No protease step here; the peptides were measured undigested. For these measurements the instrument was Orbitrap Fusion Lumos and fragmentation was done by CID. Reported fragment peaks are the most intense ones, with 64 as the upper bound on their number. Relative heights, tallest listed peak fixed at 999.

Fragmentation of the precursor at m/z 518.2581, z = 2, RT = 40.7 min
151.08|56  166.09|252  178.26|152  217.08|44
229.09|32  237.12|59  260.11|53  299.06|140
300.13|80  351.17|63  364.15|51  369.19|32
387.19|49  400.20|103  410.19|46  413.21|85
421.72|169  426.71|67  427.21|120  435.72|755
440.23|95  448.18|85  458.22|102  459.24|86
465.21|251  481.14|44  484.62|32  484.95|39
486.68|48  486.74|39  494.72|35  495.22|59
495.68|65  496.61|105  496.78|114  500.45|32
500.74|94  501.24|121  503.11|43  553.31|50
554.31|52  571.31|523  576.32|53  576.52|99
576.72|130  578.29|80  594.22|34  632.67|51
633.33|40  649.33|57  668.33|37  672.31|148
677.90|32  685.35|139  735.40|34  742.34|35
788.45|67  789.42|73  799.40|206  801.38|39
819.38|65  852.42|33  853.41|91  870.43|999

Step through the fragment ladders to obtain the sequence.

Precursor: m/z 518.2581; charge: 2+; neutral mass: 1034.502 Da.

y fragments, read from the C-terminus, starting with one water and one proton (19.018):
y1 166.09: +147.07 = F
y2 237.12: +71.03 = A
y3 351.17: +114.05 = N
y4 465.21: +114.04 = N
y5 578.29: +113.08 = L/I
y6 649.33: +71.04 = A
MH+ - last y ion: 386.18 = an unassigned stretch

b series from the N-terminal end, starting value H+ (1.007):
b(n) 387.19: +386.18 = an unassigned stretch
b(n) 458.22: +71.03 = A
b(n) 571.31: +113.09 = L/I
b(n) 685.35: +114.04 = N
b(n) 799.40: +114.05 = N
b(n) 870.43: +71.03 = A
Subtracting water and the last b ion from MH+: 147.07 = F

Combined: [gap 386.18]ALNNAF. These steps give only the mass of each gap. Read L as L or I.

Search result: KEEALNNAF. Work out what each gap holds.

KEE weighs 386.180, for the gap of 386.18.
Peptide mass: 1034.503 Da (calculated).

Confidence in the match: 99%
Fragment assignments: y1 = 166.09, internal NN = 229.09, y2 = 237.12, internal NNA = 300.13, y3 = 351.17, b3 = 387.19, b7++ = 400.20, b8-H2O++ = 426.71, b8-NH3++ = 427.21, b8++ = 435.72, y4-NH3 = 448.18, b4 = 458.22, y4 = 465.21, b5 = 571.31, y5 = 578.29, y6 = 649.33, b6-NH3 = 668.33, b6 = 685.35, b7 = 799.40, b8-H2O = 852.42, b8-NH3 = 853.41, b8 = 870.43